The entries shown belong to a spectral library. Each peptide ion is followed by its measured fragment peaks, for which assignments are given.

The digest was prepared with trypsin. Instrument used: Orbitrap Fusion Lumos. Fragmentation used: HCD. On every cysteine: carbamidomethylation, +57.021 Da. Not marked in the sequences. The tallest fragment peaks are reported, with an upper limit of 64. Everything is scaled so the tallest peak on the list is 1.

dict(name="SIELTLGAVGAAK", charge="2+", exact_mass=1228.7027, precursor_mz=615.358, peak_list={
    86.097: (1.00, "L/I immonium"),
    102.055: (0.10, "E immonium"),
    110.072: 0.14,
    120.081: 0.52,
    129.103: (0.59, "y1-H2O"),
    130.087: (0.11, "y1-NH3"),
    136.076: 0.69,
    141.066: 0.07,
    141.103: 0.13,
    143.118: 0.25,
    147.113: (0.21, "y1"),
    157.134: 0.22,
    159.077: 0.33,
    159.092: 0.09,
    171.113: 0.13,
    173.129: (0.89, "a2"),
    175.120: 0.14,
    185.129: 0.12,
    185.166: 0.20,
    187.072: 0.12,
    187.145: 0.12,
    197.129: 0.09,
    199.108: 0.11,
    199.181: 0.18,
    200.140: (0.21, "y2-H2O"),
    201.124: (0.60, "b2"),
    204.135: 0.10,
    213.161: 0.12,
    215.140: 0.18,
    227.176: 0.15,
    228.135: (0.08, "int(GAV)"),
    229.119: 0.12,
    234.146: 0.07,
    243.135: 0.10,
    283.145: 0.09,
    304.167: 0.12,
    312.193: 0.39,
    330.167: (0.27, "b3"),
    346.210: (0.11, "y4"),
    383.267: 0.12,
    411.262: 0.39,
    430.232: 0.07,
    516.316: (0.08, "y6"),
    526.291: (0.09, "b5-H2O"),
    551.302: 0.09,
    572.330: 0.10,
    573.338: (0.47, "y7"),
    624.312: 0.09,
    651.346: 0.07,
    686.422: (0.25, "y8"),
    695.302: 0.17,
    770.383: 0.08,
    770.882: 0.09,
    781.402: 0.07,
    787.470: (0.36, "y9"),
    794.369: 0.10,
    803.454: 0.07,
    827.402: 0.11,
    900.553: (0.17, "y10"),
    922.434: 0.08,
    924.452: 0.08,
    925.454: 0.16,
    1005.509: 0.07,
    1029.597: (0.21, "y11")
})
Chance of being right: 99%

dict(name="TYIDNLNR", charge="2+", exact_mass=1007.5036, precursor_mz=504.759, peak_list={
    84.045: 0.11,
    84.081: 0.16,
    86.097: (0.64, "L/I immonium"),
    87.056: (0.04, "N immonium"),
    101.071: 0.07,
    102.055: 0.06,
    104.053: 0.05,
    110.072: 0.11,
    120.081: 0.28,
    129.103: 0.40,
    130.087: 0.06,
    136.076: (0.71, "Y immonium"),
    143.119: 0.04,
    147.113: 0.10,
    157.061: 0.07,
    157.134: 0.12,
    159.077: 0.05,
    171.150: 0.09,
    175.072: 0.05,
    175.120: (0.11, "y1"),
    185.129: 0.08,
    186.124: 0.06,
    187.109: 0.05,
    200.140: 0.04,
    201.124: 0.05,
    203.067: 0.08,
    207.114: 0.07,
    215.104: 0.05,
    219.150: 0.06,
    230.151: 0.07,
    235.109: 0.04,
    237.124: (1.00, "a2"),
    249.161: 0.07,
    265.119: (0.22, "b2"),
    299.140: 0.07,
    302.136: 0.04,
    332.198: 0.04,
    377.220: 0.04,
    449.239: 0.04,
    487.746: 0.05,
    506.753: 0.08,
    506.813: 0.06,
    516.291: (0.17, "y4"),
    521.578: 0.05,
    521.912: 0.04,
    529.274: 0.06,
    551.793: 0.11,
    556.286: 0.05,
    564.276: 0.08,
    564.610: 0.08,
    564.944: 0.04,
    575.932: 0.04,
    576.266: 0.05,
    577.296: 0.12,
    618.630: 0.11,
    618.965: 0.09,
    619.299: 0.06,
    630.347: 0.10,
    631.318: (0.33, "y5"),
    676.363: 0.05,
    697.389: 0.04,
    744.401: (0.50, "y6"),
    777.415: 0.09,
    823.432: 0.06
})
Chance of being right: 98%